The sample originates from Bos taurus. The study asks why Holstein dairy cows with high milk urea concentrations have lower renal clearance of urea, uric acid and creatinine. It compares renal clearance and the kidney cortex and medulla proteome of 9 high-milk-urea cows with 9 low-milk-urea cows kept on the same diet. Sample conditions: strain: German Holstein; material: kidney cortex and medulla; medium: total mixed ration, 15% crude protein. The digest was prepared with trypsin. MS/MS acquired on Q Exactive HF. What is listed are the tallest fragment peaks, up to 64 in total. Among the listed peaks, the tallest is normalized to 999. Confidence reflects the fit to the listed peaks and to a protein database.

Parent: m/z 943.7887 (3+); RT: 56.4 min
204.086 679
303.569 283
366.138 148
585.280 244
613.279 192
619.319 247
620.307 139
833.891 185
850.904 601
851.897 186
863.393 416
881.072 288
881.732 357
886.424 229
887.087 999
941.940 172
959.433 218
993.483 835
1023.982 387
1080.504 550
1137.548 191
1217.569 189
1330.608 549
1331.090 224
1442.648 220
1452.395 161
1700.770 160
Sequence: AVPGGC[Propionamide]GGIFQAPSGEIHSPNYPSPYR - probable, 90%
Modifications: propionamide on C6
Molecular formula: C126H185N35O38S
Calculated mass: 2828.3340 Da
Backbone bonds with an ion: 10 of 26
Source protein: Cubilin (CUBN, F1MKV7)
Location: 1502-1528
Explained peaks:
ion	m/z
y25+++	887.087
y8	993.483
y15++	850.904
y9	1080.504
y18++	1023.982
y5	619.319
a7	585.280
y16++	886.424
y12-NH3	1442.648
b7	613.279
y21++	1137.548
y10	1217.569
y17-NH3++	941.940